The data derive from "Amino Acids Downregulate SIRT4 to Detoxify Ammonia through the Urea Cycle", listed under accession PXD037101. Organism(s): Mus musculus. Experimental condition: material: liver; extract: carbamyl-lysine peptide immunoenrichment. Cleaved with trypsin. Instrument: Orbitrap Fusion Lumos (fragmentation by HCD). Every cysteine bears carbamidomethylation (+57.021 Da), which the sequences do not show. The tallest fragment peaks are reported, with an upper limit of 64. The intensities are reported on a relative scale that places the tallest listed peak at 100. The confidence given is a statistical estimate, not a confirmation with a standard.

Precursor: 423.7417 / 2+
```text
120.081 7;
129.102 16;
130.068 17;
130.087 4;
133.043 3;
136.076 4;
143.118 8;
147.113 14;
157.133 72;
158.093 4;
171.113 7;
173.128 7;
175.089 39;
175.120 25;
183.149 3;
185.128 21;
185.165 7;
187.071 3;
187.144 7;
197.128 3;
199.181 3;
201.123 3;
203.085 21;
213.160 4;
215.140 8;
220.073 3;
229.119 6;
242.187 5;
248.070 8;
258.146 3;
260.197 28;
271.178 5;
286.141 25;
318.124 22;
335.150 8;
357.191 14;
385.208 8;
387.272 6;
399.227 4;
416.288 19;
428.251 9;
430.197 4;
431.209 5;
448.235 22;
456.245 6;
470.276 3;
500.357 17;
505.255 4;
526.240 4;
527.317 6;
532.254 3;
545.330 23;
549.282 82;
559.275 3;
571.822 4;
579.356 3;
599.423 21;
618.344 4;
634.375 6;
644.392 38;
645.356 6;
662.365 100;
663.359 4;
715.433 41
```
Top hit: MAVEGVLK
Probability: 99%
Formula: C37H67N9O11S; Calculated mass: 845.4681 Da; Error: +0.9 ppm; Bond coverage: 6 of 7; Protein: von Willebrand factor A domain-containing protein 8 (Vwa8, Q8CC88); Stretches of unproven order: G5-V6
Fragment annotation: y1-H2O 129.10, y1-NH3 130.09, y1 147.11, a2 175.09, b2 203.09, y2-H2O 242.19, y2 260.20, internal-VEG 286.14, internal-VEGV 385.21, internal-EGVL 399.23, y4 416.29, y5-H2O 527.32, y5 545.33, y6 644.39, y7 715.43